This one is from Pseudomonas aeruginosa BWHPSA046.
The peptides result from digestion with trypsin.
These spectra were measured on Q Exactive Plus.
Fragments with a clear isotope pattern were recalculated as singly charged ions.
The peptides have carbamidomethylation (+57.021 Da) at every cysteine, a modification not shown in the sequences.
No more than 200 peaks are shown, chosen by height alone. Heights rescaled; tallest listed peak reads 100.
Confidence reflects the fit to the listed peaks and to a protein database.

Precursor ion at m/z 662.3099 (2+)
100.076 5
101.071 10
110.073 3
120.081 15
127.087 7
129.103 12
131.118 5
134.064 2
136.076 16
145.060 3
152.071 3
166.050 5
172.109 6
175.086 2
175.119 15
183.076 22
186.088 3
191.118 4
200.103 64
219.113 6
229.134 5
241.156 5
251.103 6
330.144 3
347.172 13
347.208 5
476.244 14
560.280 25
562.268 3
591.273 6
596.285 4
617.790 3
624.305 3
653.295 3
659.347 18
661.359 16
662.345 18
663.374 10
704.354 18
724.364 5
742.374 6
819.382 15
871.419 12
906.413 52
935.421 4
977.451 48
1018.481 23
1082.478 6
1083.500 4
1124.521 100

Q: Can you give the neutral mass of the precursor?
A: 1322.605 Da, i.e. (m/z − 1.00728) × 2.

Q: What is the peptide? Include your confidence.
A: AQFASDLDEATR, 0.99

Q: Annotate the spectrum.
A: imm Q at 101.071, imm F at 120.081, a(2) at 172.109, y(1) at 175.119, b(2)-NH3 at 183.076, internal FA-CO at 191.118, b(2) at 200.103, internal FA at 219.113, b(3)-NH3 at 330.144, b(3) at 347.172, y(3) at 347.208, y(4) at 476.244, y(5) at 591.273, y(11)-H2O 2+ at 617.790, y(6) at 704.354, y(7) at 819.382, y(8) at 906.413, y(9) at 977.451, y(10) at 1124.521

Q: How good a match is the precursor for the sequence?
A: m/z calculated: 662.3124. Resulting error: -3.8 ppm.

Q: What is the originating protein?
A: ATP synthase subunit alpha (atpA, Q9HT18), residues 408 to 419.

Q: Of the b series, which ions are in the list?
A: b2 and b3.

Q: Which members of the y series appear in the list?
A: y1, y3, y4, y5, y6, y7, y8, y9 and y10.